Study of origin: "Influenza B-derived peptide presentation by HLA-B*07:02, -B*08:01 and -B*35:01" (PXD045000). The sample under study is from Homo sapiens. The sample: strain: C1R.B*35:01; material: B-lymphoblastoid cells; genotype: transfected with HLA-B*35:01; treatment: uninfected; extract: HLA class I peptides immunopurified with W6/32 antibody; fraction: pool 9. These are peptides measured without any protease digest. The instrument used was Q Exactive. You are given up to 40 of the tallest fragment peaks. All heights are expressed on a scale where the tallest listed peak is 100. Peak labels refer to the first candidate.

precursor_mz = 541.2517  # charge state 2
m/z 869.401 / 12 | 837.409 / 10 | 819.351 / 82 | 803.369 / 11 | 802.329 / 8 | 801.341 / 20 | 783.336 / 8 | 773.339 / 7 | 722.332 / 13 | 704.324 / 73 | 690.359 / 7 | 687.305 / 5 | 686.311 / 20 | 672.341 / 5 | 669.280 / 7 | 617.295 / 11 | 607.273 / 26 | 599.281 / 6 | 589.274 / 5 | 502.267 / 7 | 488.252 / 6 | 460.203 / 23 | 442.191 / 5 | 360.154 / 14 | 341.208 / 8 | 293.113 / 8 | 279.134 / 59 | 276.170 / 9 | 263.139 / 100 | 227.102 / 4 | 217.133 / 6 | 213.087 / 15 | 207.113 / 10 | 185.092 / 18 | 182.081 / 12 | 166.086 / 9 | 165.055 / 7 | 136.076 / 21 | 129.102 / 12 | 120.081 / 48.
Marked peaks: 166.086 (y1+ +F), 263.139 (y2+ +P), 722.332 (y6+), 869.401 (y7+ +F), 213.087 (b2+ +DP), 360.154 (b3+ +F), 488.252 (b4+ +K), 617.295 (b5+ +E), 704.324 (b6+ +S), 819.351 (b7+ +D), 599.281 (b5-H2O+), 686.311 (b6-H2O+), 801.341 (b7-H2O+), 802.329 (b7-NH3+), 185.092 (a2+), 276.170 (internal FK), 460.203 (internal KESD), 502.267 (internal PFKE), 120.081 (immonium F)
Rank 1: DPFKESDPF - confident, 99%
Modifications: none; Molecular formula: C50H68N10O17; Calculated monoisotopic mass: 1080.4764 Da; Intensity explained: 67%; Bond coverage: 7 of 8; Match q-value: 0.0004; Source protein: Epidermal growth factor receptor substrate 15-like 1 (EPS15L1, Q9UBC2); Species: Homo sapiens; Observed mass: 1080.489 Da; Residues whose order the peaks leave open: D1-P2